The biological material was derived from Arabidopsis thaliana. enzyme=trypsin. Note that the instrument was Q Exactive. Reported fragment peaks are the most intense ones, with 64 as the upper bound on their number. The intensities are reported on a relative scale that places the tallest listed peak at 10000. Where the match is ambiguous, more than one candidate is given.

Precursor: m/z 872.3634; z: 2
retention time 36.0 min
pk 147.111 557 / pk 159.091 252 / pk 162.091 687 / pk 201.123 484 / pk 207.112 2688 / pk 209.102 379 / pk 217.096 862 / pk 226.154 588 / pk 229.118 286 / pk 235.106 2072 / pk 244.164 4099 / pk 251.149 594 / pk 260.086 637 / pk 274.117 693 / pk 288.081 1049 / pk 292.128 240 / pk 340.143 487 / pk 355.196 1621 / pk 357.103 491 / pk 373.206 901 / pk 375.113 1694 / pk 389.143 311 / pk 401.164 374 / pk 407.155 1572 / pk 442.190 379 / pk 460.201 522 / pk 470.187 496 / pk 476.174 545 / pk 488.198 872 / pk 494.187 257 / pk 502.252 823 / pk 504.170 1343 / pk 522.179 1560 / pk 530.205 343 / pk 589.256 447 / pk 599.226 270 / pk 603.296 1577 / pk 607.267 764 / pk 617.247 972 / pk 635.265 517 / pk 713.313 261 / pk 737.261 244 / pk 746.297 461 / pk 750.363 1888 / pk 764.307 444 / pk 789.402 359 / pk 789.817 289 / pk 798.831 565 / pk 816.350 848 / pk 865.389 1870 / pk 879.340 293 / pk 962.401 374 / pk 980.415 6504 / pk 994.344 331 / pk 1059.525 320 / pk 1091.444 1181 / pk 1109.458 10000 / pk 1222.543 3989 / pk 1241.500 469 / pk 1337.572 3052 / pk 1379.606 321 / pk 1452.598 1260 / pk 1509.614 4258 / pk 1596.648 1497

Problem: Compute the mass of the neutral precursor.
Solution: M = (m/z − 1.00728) × 2 = 1742.712 Da.

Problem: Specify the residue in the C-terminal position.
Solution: K, that is, lysine.

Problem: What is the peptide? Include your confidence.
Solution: FSGDDLEDDFTEEPK
Confidence: 0.99

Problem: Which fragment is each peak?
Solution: {"y1+": 147.11, "int DL-CO": 201.12, "a2+": 207.11, "b2-H2O+": 217.10, "y2-H2O+": 226.15, "int DL": 229.12, "b2+": 235.11, "y2+": 244.16, "int SGD": 260.09, "b3-H2O+": 274.12, "int GDD": 288.08, "b3+": 292.13, "y3-H2O+": 355.20, "y3+": 373.21, "int SGDD": 375.11, "b4-H2O+": 389.14, "int GDDL": 401.16, "b4+": 407.16, "a5+": 494.19, "y4+": 502.25, "b5-H2O+": 504.17, "b5+": 522.18, "y5+": 603.30, "a6+": 607.27, "b6+": 635.27, "b7-H2O+": 746.30, "y6+": 750.36, "b7+": 764.31, "y14-H2O++": 789.82, "y14++": 798.83, "y7+": 865.39, "b8+": 879.34, "y8-H2O+": 962.40, "y8+": 980.42, "y9-H2O+": 1091.44, "y9+": 1109.46, "y10+": 1222.54, "y11+": 1337.57, "y12+": 1452.60, "y13+": 1509.61, "y14+": 1596.65}

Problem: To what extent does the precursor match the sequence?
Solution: Expected m/z 872.3652; deviation -2.1 ppm.

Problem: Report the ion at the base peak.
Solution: m/z 1109.458 is identified as y9+, representing the last 9 residues (EDDFTEEPK), charge 1+.

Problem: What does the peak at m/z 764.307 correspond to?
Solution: Ion: b7+. m/z: 764.307. Corresponds to the first 7 residues (FSGDDLE), charge 1+.